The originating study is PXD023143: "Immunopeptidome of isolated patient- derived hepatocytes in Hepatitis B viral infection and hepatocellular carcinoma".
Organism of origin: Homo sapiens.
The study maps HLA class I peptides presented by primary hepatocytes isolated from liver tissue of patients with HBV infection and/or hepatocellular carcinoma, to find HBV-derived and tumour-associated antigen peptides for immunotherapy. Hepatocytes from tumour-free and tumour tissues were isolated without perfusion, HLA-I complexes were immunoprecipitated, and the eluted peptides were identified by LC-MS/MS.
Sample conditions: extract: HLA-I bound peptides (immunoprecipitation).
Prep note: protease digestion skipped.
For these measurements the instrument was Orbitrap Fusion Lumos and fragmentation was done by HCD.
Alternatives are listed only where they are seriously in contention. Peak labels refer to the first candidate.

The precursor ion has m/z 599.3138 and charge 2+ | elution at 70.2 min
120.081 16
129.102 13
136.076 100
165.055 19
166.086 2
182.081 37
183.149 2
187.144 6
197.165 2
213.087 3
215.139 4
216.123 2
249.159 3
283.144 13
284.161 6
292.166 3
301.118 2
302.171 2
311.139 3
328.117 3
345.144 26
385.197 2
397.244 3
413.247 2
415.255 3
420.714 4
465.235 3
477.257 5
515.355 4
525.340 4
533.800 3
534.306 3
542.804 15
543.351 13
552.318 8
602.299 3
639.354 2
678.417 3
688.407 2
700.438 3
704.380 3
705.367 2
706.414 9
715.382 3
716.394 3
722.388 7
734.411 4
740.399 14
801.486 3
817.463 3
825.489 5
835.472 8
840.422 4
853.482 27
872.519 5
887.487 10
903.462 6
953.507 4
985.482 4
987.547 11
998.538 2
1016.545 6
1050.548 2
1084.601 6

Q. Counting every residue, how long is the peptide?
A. Length: 9 residues.

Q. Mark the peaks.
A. 182.081 y1; 345.144 y2; 887.487 y7; 1050.548 y8; 311.139 b2; 552.318 b4; 639.354 b5; 740.399 b6; 853.482 b7; 1016.545 b8; 534.306 b4-H2O; 722.388 b6-H2O; 835.472 b7-H2O; 998.538 b8-H2O; 283.144 a2; 825.489 a7; 187.144 int TL-CO; 215.139 int TL; 284.161 int IST-H2O; 292.166 int YK; 302.171 int IST; 415.255 int ISTL; 465.235 int STLY; 120.081 imm(F); 136.076 imm(Y)

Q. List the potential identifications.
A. FYKISTLYY
Assignment confidence: secure

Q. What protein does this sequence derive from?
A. DnaJ homolog subfamily C member 3 (DNAJC3, Q13217), residues 225 to 233.

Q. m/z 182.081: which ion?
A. Assignment for m/z 182.081: y1, i.e. the last residue (Y), charge 1+.

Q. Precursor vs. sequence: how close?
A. Computed m/z 599.3132, giving +1.1 ppm error.

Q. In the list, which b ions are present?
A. b2, b4, b5, b6, b7 and b8.